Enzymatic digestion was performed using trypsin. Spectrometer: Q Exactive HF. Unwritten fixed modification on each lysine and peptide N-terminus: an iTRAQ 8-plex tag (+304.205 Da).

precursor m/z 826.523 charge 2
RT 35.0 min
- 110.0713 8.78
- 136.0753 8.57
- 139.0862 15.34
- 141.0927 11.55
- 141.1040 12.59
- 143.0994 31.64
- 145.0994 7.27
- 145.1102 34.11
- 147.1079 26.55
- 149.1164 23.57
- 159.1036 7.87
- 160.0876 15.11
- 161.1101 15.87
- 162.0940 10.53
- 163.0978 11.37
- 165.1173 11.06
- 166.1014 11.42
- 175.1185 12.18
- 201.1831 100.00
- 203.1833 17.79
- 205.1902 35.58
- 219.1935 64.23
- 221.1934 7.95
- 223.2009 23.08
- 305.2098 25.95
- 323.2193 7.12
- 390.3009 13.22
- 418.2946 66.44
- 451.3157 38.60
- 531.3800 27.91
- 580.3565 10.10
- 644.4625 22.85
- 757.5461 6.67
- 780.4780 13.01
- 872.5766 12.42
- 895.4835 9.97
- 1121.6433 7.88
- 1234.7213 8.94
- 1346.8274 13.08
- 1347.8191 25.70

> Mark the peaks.
- 418.2946: b1
- 451.3157: y1
- 531.3800: b2
- 305.2098: tag ion
- 644.4625: b3
- 390.3009: a1
- 780.4780: y4
- 872.5766: b5
- 580.3565: y2
- 757.5461: b4

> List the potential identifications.
1. LLLLDTVEK, 99%

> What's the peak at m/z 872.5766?
The peak at m/z 872.5766 is assigned to b5, which represents the first 5 residues (LLLLD), charge 1+.

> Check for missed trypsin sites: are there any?
Zero.